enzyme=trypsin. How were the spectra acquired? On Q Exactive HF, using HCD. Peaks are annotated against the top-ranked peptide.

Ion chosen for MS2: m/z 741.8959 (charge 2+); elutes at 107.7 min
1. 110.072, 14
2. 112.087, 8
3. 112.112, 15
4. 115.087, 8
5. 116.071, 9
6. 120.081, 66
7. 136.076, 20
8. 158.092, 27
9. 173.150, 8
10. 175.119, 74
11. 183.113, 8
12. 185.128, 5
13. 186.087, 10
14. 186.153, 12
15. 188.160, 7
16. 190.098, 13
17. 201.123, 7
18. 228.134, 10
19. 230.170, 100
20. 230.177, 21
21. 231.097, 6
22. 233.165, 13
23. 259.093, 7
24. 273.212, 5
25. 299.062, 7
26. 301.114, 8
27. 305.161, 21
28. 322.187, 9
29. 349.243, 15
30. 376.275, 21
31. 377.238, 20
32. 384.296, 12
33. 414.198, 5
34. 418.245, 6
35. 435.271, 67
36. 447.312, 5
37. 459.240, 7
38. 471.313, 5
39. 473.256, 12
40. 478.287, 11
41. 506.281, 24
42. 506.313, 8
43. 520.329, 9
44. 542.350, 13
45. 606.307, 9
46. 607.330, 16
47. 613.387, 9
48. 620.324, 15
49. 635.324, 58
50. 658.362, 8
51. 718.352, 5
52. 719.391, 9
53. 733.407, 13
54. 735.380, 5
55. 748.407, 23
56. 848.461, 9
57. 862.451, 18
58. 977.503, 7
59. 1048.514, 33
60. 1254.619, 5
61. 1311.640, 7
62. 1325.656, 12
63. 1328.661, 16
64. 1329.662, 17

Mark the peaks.
112.087 imm. R-17 | 120.081 imm. F | 158.092 y1-17 | 175.119 y1 | 186.087 NA internal | 228.134 LN internal | 230.170 cleaved tag | 231.097 EE-28 internal | 259.093 EE internal | 301.114 NAD internal | 305.161 y2-17 | 322.187 y2 | 349.243 a1 | 377.238 b1 | 414.198 LNAD internal | 418.245 y3-17 | 435.271 y3 | 478.287 a2 | 506.281 b2 | 607.330 a3 | 635.324 b3 | 718.352 y6-17 | 735.380 y6 | 748.407 b4 | 848.461 y7 | 862.451 b5 | 977.503 y8 | 1048.514 b7

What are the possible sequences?
[TMT6plex]-FEELNADLFR (0.99)

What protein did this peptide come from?
Heat shock-related 70 kDa protein 2 (HSPA2, P54652), residues 305 to 314; number of other genes with the same peptide: 1.

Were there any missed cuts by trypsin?
No site was missed.

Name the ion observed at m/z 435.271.
It is y3 at m/z 435.271: the last 3 residues (LFR), charge 1+.

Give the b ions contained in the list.
b1, b2, b3, b4, b5 and b7.